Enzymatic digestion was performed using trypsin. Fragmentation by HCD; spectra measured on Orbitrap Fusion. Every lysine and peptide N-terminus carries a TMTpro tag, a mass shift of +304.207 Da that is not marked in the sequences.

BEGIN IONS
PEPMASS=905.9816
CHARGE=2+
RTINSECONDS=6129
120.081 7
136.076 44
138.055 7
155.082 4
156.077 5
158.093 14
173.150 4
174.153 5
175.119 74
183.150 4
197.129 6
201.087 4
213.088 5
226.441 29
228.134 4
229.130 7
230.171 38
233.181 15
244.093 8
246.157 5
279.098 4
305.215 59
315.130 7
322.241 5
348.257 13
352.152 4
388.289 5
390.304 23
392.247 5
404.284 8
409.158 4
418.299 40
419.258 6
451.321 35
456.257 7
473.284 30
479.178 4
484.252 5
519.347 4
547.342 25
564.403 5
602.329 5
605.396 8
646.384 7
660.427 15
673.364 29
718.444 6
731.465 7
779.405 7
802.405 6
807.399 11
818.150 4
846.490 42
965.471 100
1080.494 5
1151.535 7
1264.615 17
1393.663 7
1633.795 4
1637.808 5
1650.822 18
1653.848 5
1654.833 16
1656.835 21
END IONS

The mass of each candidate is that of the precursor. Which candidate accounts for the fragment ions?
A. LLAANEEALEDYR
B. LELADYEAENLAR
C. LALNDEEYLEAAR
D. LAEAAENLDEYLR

B.

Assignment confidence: very strong
Interpreted peaks: 175.119 [y1] | 246.157 [y2] | 473.284 [y4] | 602.329 [y5] | 673.364 [y6] | 802.405 [y7] | 965.471 [y8] | 1080.494 [y9] | 1151.535 [y10] | 1264.615 [y11] | 1393.663 [y12] | 418.299 [b1] | 547.342 [b2] | 660.427 [b3] | 731.465 [b4] | 846.490 [b5] | 158.093 [y1-NH3] | 229.130 [y2-NH3] | 456.257 [y4-NH3] | 390.304 [a1] | 519.347 [a2] | 201.087 [int EA] | 228.134 [int NL] | 244.093 [int EN] | 279.098 [int DY] | 315.130 [int AEN] | 479.178 [int ADYE] | 136.076 [imm. Y] | 305.215 [whole tag]